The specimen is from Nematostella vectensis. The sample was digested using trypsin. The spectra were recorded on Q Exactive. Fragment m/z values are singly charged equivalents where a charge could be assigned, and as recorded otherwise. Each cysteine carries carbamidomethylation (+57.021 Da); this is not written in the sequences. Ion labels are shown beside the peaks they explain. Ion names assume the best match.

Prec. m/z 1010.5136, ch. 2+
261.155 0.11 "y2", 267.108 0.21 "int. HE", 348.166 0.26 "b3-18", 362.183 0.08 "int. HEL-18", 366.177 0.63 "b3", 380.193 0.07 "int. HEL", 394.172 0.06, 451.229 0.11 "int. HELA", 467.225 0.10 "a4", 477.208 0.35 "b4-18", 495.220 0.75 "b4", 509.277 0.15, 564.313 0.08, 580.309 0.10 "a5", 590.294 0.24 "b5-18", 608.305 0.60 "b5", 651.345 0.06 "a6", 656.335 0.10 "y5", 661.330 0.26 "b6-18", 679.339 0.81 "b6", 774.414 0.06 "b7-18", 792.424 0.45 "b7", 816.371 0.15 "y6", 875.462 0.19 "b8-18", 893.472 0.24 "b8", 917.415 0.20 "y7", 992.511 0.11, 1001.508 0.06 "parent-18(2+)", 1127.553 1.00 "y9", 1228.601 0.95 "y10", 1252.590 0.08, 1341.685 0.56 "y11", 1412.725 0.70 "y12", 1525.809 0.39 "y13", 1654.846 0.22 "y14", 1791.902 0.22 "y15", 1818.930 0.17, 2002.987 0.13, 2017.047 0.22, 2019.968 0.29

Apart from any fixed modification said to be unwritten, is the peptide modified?
No, none.

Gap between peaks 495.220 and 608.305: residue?
A residue mass of 113.084, that of leucine or isoleucine (L/I), matches the observed gap of 113.085.

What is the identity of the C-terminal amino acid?
The residue is lysine (K).

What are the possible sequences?
  EVHELAITPITCFTFNK	high

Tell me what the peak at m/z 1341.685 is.
That peak, m/z 1341.685, is y11: the last 11 residues (ITPITCFTFNK), charge 1+.

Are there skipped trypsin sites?
There are none.